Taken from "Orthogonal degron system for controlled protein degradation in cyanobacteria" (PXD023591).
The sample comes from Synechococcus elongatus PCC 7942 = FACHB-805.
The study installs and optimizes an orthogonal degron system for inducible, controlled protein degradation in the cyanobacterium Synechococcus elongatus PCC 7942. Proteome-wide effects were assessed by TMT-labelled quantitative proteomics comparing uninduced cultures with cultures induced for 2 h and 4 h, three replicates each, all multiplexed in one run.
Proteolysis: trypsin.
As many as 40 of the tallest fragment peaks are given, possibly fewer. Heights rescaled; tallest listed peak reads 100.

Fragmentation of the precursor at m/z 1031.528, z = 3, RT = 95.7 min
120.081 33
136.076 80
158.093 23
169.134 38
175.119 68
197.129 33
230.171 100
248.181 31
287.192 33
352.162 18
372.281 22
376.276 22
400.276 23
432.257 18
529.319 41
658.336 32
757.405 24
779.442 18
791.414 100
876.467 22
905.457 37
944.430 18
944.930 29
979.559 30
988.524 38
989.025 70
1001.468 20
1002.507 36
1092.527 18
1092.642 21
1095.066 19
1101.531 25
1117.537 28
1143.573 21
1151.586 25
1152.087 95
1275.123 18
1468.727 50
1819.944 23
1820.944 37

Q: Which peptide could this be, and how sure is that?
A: (tmt)-GLEFDNPDRPEC(cam)NNLLSLYAILSGR
Probability correct: 99%
Other possibilities: none in contention

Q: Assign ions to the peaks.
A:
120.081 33 immonium F
136.076 80 immonium Y
158.093 23 y1-NH3+
169.134 38 none
175.119 68 y1+
197.129 33 none
230.171 100 cleaved tag
248.181 31 none
287.192 33 b1+
352.162 18 none
372.281 22 a2+
376.276 22 none
400.276 23 b2+
432.257 18 y4+
529.319 41 b3+
658.336 32 none
757.405 24 none
779.442 18 y7+
791.414 100 b5+
876.467 22 none
905.457 37 b6+
944.430 18 b14++
944.930 29 b14++ 13C
979.559 30 y9+
988.524 38 y17++
989.025 70 y17++ 13C
1001.468 20 none
1002.507 36 b7+
1092.527 18 none
1092.642 21 y10+
1095.066 19 none
1101.531 25 none
1117.537 28 b8+
1143.573 21 none
1151.586 25 y20++
1152.087 95 none
1275.123 18 none
1468.727 50 none
1819.944 23 y16+
1820.944 37 y16+ 13C

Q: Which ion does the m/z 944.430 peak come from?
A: You are looking at b14++ at m/z 944.430, which corresponds to the first 14 residues (GLEFDNPDRPECNN), charge 2+.

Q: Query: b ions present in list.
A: b1, b2, b3, b5, b6, b7, b8 and b14.

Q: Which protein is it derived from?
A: Tryptophan--tRNA ligase (trpS, Q31NN1), residues 252 to 276; the same sequence is also encoded elsewhere (other genes: 1).

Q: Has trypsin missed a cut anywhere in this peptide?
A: No, none.